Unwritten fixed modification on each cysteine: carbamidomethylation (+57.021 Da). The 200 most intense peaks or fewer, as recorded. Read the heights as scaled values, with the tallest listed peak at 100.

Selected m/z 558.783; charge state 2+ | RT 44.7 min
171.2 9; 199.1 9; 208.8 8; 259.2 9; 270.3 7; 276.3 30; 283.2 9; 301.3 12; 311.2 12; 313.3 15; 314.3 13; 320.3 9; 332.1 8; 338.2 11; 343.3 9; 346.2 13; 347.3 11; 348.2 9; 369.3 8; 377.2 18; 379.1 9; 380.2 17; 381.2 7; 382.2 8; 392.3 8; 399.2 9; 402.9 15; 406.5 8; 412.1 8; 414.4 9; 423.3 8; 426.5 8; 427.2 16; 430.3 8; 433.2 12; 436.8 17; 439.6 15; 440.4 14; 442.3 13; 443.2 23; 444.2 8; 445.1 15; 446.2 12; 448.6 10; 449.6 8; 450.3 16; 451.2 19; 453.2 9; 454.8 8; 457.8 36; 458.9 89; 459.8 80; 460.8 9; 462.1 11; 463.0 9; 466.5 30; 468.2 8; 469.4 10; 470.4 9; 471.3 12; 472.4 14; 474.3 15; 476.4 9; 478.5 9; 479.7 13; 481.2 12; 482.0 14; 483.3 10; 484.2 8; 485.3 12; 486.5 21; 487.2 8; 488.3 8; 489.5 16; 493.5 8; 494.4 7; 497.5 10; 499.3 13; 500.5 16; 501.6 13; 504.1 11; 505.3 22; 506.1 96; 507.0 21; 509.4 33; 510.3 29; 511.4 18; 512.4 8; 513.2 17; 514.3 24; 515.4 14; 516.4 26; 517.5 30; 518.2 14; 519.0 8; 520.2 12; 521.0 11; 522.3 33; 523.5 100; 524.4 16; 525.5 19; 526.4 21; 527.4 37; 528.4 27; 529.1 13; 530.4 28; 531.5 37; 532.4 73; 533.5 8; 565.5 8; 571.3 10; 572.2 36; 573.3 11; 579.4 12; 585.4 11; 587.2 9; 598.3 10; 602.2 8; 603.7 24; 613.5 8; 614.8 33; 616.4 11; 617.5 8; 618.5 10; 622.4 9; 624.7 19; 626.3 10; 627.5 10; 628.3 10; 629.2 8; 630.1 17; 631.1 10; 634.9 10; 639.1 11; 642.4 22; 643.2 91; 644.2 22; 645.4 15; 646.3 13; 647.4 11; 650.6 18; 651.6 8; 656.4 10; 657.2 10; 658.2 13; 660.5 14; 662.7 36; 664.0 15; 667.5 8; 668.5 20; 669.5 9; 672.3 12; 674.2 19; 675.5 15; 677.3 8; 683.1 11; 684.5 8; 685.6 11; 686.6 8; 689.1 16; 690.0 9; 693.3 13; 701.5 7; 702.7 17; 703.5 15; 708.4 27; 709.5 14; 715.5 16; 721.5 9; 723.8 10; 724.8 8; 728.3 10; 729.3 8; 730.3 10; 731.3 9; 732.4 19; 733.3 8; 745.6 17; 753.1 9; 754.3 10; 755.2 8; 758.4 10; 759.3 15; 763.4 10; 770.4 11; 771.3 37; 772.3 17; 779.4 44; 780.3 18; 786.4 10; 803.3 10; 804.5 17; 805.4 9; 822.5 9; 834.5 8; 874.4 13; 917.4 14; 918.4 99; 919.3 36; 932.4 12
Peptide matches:
* VVFQAEEER[Label:13C(6)15N(4)], 99%
Molecular formula: C42[13C]6H75N9[15N]4O17; Matched intensity: 15%; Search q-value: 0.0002; Source protein: Unconventional myosin-Va (MYO5A, Q9Y4I1); Protein positions: 249-257; Order not shown by the fragments: none
Annotated peaks: y(3) = 443.2 | y(4) = 572.2 | y(5) = 643.2 | y(6) = 771.3 | y(7) = 918.4 | y(8)(2+) = 509.4 | b(2) = 199.1 | b(3) = 346.2 | b(4) = 474.3 | b(6) = 674.2 | b(7) = 803.3 | b(8) = 932.4 | a(2) = 171.2 | y(3) isotope = 444.2 | y(4) isotope = 573.3 | y(5) isotope = 644.2 | y(6) isotope = 772.3 | y(7) isotope = 919.3

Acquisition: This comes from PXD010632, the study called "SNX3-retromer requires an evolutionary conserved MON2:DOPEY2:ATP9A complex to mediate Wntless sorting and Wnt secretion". The sample was prepared from Homo sapiens. Experimental condition: strain: RPE-1; material: cell lysate; extract: GFP nanotrap immunoprecipitation; silac channels: GFP (light), GFP-SNX3 (medium), GFP-SNX12 (heavy). Enzyme used for proteolysis: trypsin. The instrument was LTQ Orbitrap Velos, and the fragmentation method was CID. The fragment scans are low resolution (about ±0.5 m/z).